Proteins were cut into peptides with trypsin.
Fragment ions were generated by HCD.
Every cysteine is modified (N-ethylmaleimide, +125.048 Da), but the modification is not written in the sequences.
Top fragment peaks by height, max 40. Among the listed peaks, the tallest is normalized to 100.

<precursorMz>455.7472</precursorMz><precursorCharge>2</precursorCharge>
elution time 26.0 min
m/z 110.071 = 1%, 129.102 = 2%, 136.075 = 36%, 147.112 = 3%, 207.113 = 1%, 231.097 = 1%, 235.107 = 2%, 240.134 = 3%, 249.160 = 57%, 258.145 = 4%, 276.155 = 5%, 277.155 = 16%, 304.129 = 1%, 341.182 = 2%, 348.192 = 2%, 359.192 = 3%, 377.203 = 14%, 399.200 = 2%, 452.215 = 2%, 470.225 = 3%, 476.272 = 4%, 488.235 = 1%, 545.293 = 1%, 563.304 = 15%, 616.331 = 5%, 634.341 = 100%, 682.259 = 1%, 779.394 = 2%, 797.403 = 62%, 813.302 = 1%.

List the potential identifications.
IYASVTEK
Certainty: 0.99

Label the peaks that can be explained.
129.102 [y1-H2O] | 136.075 [imm Y] | 147.112 [y1] | 207.113 [internal-YA-CO] | 231.097 [internal-TE] | 235.107 [internal-YA] | 249.160 [a2] | 258.145 [y2-H2O] | 276.155 [y2] | 277.155 [b2] | 348.192 [b3] | 359.192 [y3-H2O] | 377.203 [y3] | 476.272 [y4] | 545.293 [y5-H2O] | 563.304 [y5] | 616.331 [y6-H2O] | 634.341 [y6] | 779.394 [y7-H2O] | 797.403 [y7]

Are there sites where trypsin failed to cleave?
No, none.

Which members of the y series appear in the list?
y1, y2, y3, y4, y5, y6 and y7.